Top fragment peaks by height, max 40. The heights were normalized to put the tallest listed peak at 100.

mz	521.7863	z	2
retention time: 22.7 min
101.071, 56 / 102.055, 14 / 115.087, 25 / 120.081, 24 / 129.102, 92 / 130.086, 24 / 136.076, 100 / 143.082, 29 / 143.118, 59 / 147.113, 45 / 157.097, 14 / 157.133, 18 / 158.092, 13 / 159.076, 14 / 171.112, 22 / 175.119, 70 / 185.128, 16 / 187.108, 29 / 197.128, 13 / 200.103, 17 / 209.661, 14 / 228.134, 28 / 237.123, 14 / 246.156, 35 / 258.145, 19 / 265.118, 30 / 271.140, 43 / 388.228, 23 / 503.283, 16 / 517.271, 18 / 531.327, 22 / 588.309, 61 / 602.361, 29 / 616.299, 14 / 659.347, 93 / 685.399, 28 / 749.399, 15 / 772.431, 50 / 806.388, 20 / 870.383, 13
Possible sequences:
- AAQLAAEAAAR (near certain)
Theoretical neutral mass: 1041.5567 Da
Precursor mass error: +1.3 ppm
Intensity explained: 42%
Precursor neutral mass: 1041.558 Da
Annotation: immonium Q (101.071) | immonium E (102.055) | a2 (115.087) | b2 (143.082) | y1-NH3 (158.092) | y1 (175.119) | y2 (246.156) | b3 (271.140) | y4 (388.228) | y5 (517.271) | y6 (588.309) | y7 (659.347) | y8 (772.431)

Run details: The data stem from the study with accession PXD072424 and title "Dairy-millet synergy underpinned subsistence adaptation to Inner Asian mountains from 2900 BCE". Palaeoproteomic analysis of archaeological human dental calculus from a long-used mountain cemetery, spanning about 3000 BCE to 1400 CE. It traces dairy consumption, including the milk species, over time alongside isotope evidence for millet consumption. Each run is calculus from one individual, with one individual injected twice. The sample: organism: Homo sapiens; material: dental calculus; extract: EDTA demineralization, FASP tryptic digest. Protease: trypsin. Recorded on Q Exactive HF.